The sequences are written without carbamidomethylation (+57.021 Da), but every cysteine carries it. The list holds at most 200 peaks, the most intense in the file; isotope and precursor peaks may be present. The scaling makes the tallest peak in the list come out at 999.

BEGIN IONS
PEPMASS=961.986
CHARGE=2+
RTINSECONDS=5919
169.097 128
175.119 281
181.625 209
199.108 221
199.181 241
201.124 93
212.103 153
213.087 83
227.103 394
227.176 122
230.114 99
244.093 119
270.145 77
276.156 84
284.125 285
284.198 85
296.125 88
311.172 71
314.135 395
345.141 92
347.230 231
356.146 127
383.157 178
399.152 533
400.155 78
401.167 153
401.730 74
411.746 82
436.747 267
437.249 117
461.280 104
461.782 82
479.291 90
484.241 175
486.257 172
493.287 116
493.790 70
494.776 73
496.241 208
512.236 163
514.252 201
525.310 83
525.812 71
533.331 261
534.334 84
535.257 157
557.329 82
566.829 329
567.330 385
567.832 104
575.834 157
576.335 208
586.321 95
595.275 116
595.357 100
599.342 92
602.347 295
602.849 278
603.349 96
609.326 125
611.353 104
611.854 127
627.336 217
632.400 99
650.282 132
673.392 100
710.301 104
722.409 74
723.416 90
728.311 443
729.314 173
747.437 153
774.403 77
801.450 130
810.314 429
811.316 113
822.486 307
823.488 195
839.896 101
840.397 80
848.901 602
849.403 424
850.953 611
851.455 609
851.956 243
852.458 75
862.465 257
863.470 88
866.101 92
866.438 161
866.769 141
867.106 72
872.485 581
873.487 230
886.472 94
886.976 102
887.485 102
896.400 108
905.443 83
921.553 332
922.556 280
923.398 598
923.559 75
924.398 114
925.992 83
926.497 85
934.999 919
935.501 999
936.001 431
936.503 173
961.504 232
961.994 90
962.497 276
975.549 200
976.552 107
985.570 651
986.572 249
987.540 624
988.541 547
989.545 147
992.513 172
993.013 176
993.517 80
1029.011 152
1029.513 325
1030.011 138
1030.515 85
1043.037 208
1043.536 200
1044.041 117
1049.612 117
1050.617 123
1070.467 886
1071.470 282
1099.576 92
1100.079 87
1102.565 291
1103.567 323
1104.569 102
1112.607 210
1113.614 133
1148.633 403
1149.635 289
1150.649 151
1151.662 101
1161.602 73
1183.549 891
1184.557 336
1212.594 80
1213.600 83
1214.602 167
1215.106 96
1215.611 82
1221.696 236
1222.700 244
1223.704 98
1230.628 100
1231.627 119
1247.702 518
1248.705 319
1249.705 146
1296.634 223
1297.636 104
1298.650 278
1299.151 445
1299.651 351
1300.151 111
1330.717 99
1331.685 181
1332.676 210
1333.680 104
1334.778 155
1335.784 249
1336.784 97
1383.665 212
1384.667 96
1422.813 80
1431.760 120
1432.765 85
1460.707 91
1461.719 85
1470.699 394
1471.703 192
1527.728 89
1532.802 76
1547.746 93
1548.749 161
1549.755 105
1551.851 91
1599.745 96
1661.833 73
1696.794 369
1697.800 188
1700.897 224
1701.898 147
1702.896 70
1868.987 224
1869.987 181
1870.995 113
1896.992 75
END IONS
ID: ILPESSILFLCDMQEK
How sure: 0.99
Lower-ranked matches: nothing close
Formula: C85H139N19O27S2
Monoisotopic mass: 1921.9529 Da
Matched intensity: 22%
Bond coverage: 13 of 15
Measured neutral mass: 1921.957 Da
Order not fixed by the main ion series: M13-Q14, E15-K16
Peak annotations: y9 at 1183.55, y8 at 1070.47, y14++ at 848.90, y7 at 923.40, y6 at 810.31, y14++ isotope at 849.40, int(PES) at 314.14, y12 at 1470.70, y14 at 1696.79, y9 isotope at 1184.56, y8 isotope at 1071.47, a2 at 199.18, y10 at 1296.63, b6 at 627.34, y11 at 1383.67, int(PESSI) at 514.25, y12 isotope at 1471.70, y14 isotope at 1697.80, y4 at 535.26, int(PESS) at 401.17, y5 at 650.28, b6-H2O at 609.33, b2 at 227.18, y7 isotope at 924.40, y6 isotope at 811.32, y10 isotope at 1297.64, int(SILF) at 461.28, y14-H2O++ at 839.90, y11 isotope at 1384.67, y13 at 1599.75, a6 at 599.34, int(PES-H2O) at 296.13, y2 at 276.16, y15++ at 905.44, y14-H2O++ isotope at 840.40, b7-H2O at 722.41
Further peaks fit a co-eluting peptide: RPLIDQVVQTALSETQDPEEVSVTVK, 3+, precursor 961.18. Ions: y3 at 347.23, y5 at 533.33, b5 at 595.36, y6 at 632.40, b6 at 723.42, b7 at 822.49, b8 at 921.55, y9 at 987.54, b9 at 1049.61, y10 at 1102.57, b11 at 1221.70, y11 at 1230.63, b12 at 1334.78, y13 at 1460.71, y14 at 1547.75

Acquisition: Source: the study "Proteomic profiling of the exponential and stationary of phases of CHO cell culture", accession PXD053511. The sample analysed here came from Cricetulus griseus. Experimental condition: strain: CHO-K1GS (non-antibody producing); material: cell pellet; medium: CD FortiCHO with 4 mM L-glutamine; treatment: cycloheximide before harvest; dose: 100 µg/ml for 5 min; time: 96 h (exponential phase). Protease used: trypsin. Acquisition details: instrument Orbitrap Eclipse, fragmentation HCD.